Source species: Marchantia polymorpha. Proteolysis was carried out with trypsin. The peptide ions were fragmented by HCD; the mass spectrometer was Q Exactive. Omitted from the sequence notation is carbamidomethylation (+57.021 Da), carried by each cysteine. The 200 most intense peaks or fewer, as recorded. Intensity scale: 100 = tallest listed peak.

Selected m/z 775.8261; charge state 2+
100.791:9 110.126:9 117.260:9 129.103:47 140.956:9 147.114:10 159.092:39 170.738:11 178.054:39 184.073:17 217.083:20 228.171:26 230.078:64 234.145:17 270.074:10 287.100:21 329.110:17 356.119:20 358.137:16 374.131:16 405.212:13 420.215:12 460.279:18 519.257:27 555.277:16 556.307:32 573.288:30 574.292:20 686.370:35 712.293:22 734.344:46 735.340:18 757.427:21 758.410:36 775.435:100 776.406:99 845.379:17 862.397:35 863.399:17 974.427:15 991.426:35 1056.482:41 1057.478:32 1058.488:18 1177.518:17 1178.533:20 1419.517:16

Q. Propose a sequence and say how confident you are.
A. NDGSWEQSQNGNSK
Match confidence: almost certain

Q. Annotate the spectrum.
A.
m/z 230.078: b2+
m/z 129.103: y1-H2O+
m/z 734.344: y7+
m/z 159.092: imm W
m/z 991.426: y9+
m/z 862.397: y8+
m/z 519.257: y5+
m/z 287.100: b3+
m/z 356.119: b4-H2O+
m/z 1177.518: y10+
m/z 845.379: y8-NH3+
m/z 234.145: y2+
m/z 863.399: y8+ isotope
m/z 374.131: b4+
m/z 974.427: y9-NH3+
m/z 405.212: y4+
m/z 147.114: y1+
m/z 270.074: b3-NH3+

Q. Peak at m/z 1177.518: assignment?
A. The peak at m/z 1177.518 is assigned to y10+, which represents the last 10 residues (WEQSQNGNSK), charge 1+.